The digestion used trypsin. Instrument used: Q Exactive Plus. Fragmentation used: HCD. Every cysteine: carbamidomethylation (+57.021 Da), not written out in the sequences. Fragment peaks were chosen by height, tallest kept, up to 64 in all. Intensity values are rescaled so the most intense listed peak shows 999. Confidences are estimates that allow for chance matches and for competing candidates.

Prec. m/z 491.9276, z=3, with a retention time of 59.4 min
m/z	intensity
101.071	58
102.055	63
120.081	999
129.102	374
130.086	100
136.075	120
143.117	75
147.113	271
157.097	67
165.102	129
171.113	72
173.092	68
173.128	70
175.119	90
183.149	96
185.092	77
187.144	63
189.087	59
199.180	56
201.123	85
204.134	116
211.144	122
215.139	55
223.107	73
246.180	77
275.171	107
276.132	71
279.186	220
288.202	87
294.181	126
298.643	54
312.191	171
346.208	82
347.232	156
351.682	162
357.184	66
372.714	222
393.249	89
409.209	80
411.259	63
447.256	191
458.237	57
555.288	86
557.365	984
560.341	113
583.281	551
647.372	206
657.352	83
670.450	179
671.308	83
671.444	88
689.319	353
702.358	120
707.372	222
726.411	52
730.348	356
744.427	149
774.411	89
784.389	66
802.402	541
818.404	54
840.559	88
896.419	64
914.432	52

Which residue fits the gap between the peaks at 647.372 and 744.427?
Delta = 97.055; match: proline (P) (residue mass 97.053).

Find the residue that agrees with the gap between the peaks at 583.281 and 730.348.
Peak-to-peak difference 147.067; matches phenylalanine (F), residue mass 147.068.

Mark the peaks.
147.113 is y1 | 204.134 is y2 | 275.171 is y3 | 346.208 is y4 | 447.256 is y5 | 560.341 is y6 | 647.372 is y7 | 744.427 is y8 | 372.714 is y8++ | 357.184 is b3 | 583.281 is b5 | 730.348 is b6 | 914.432 is b8 | 129.102 is y1-H2O | 130.086 is y1-NH3 | 726.411 is y8-H2O | 896.419 is b8-H2O | 173.092 is a2 | 555.288 is a5 | 702.358 is a6 | 102.055 is imm(E) | 120.081 is imm(F)

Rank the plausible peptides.
  AERPEFPSLTAAGK 99%
Probably co-isolated: KGGSQSSGLIPLTVK, charge 3, m/z 491.29; its peaks: 246.180 is y2 | 458.237 is b5 | 557.365 is y5 | 670.450 is y6 | 689.319 is b8 | 802.402 is b9 | 840.559 is y8